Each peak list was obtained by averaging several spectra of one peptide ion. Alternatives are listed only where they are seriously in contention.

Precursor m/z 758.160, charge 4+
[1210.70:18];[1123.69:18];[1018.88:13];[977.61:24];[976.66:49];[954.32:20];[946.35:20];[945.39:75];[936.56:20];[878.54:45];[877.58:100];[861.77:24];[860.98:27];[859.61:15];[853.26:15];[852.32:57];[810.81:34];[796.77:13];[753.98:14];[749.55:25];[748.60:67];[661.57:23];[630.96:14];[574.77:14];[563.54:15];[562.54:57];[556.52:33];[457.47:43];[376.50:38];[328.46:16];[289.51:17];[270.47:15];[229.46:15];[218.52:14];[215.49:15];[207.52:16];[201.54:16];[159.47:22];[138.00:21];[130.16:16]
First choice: VDLEVKPKPDNTIGLTVSFVESVWSAAK
Confidence: secure
Other possibilities: none close
Theoretical neutral mass: 3028.6121 Da; Intensity explained: 82%; Stretches of unproven order: V1-D2, K6-L15, A27-K28
Fragment annotation: 218.52 [y2], 289.51 [y3], 376.50 [y4], 562.54 [y5], 661.57 [y6], 748.60 [y7], 877.58 [y8], 976.66 [y9], 1123.69 [y10], 1210.70 [y11], 215.49 [b2], 328.46 [b3], 457.47 [b4], 229.46 [b4^2+], 556.52 [b5], 810.81 [b15^2+], 860.98 [b16^2+], 574.77 [b16^3+], 954.32 [b18^2+], 859.61 [y8-H2O], 852.32 [b16-H2O^2+], 945.39 [b18-H2O^2+], 1018.88 [b19-H2O^2+], 159.47 [imm. W], 563.54 [y5 13C], 749.55 [y7 13C], 878.54 [y8 13C], 977.61 [y9 13C]

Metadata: The sample is from Zea mays. Fragmentation type: HCD. MS2 resolution: low (0.5 m/z tolerance).